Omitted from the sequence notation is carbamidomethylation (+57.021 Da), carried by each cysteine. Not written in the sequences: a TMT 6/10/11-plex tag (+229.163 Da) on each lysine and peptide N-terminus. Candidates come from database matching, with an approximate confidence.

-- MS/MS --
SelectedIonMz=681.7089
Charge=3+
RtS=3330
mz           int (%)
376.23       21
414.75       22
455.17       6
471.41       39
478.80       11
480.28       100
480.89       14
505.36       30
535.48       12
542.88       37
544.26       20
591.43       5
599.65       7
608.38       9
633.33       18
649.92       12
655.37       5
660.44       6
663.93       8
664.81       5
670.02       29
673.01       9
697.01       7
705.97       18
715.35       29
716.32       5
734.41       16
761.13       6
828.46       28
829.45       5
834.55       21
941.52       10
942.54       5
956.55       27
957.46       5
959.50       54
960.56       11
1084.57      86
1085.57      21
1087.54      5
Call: LDQELQQPQTQEK [near certain]
Modified residues: only the fixed ones
Chemical formula: C82[13C]8H149N21[15N]2O30
Monoisotopic mass: 2042.1050 Da
Precursor error: -0.1 ppm
Explained intensity: 86%
Bonds covered: 9 of 12
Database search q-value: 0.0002
Protein: TP53-binding protein 1 (TP53BP1, Q12888)
Protein positions: 846-858
Observed mass: 2042.105 Da
Residues the ladder does not order: L1-E4
Assigned peaks: 376.23 = y1 | 414.75 = b5^2 | 471.41 = y6-H2O^2 | 478.80 = b6^2 | 480.28 = y6^2 | 505.36 = y2 | 535.48 = y7-H2O^2 | 542.88 = b7^2 | 544.26 = y7^2 | 591.43 = b8^2 | 608.38 = y8^2 | 633.33 = y3 | 655.37 = b9^2 | 697.01 = b10-H2O^2 | 705.97 = b10^2 | 715.35 = b4 | 734.41 = y4 | 828.46 = b5 | 829.45 = b5 iso1 | 834.55 = b12^2 | 941.52 = y6-H2O | 956.55 = b6 | 957.46 = b6 iso1 | 959.50 = y6 | 960.56 = y6 iso1 | 1084.57 = b7 | 1085.57 = b7 iso1 | 1087.54 = y7

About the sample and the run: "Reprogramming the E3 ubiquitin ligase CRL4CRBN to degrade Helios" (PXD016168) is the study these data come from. The sample was obtained from Homo sapiens. Recorded for this sample: run type: fraction series; strain: Jurkat; material: cells; health: T-cell acute lymphoblastic leukemia cell line; time: 4 hours; tmt channels: vehicle (DMSO) x3, ALV1 1 µM, ALV2 1 µM; fraction: 1. The proteins underwent trypsin digestion. Spectra were recorded on Orbitrap Fusion Lumos using CID fragmentation. Fragment tolerance: 0.5 m/z.